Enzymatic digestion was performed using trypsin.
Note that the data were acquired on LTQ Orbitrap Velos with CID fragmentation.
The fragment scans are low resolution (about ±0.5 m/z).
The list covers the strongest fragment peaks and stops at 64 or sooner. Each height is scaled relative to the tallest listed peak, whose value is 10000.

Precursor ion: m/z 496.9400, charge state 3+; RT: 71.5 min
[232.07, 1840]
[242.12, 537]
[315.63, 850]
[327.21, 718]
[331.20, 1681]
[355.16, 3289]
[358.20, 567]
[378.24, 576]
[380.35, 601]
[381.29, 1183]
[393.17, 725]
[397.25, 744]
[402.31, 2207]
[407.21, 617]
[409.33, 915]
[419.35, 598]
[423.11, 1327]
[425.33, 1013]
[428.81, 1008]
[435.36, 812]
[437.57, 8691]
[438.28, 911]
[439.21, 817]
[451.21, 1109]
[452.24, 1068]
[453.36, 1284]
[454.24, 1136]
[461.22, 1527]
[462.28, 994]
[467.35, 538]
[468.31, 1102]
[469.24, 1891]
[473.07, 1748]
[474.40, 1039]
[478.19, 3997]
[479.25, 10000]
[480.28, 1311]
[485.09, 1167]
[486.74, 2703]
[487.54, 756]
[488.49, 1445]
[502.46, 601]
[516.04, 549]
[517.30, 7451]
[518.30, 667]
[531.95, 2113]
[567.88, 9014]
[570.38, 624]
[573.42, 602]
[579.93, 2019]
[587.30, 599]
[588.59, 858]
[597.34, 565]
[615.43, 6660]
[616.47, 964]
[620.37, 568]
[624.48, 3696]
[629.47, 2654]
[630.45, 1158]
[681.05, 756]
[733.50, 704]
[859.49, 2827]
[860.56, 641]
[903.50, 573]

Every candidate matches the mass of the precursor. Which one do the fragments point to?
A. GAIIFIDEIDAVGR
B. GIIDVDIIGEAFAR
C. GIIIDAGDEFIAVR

A, GAIIFIDEIDAVGR. Count of matched b and y ions: 16 for A, 2 for B and 3 for C.

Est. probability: 0.99
Peak identities: y10²⁺ (567.88); y8²⁺ (437.57); y5 (517.30); b6 (615.43); y11²⁺ (624.48); b4 (355.16); b8 (859.49); b9²⁺ (486.74); b12²⁺ (629.47); y4 (402.31); b11²⁺ (579.93); y2 (232.07); y3 (331.20); b6 iso1 (616.47); y12²⁺ (681.05); y5 iso1 (518.30); b8 iso1 (860.56); b5 (502.46); y7²⁺ (380.35); b12-H2O²⁺ (620.37); b6-H2O (597.34); b3 (242.12)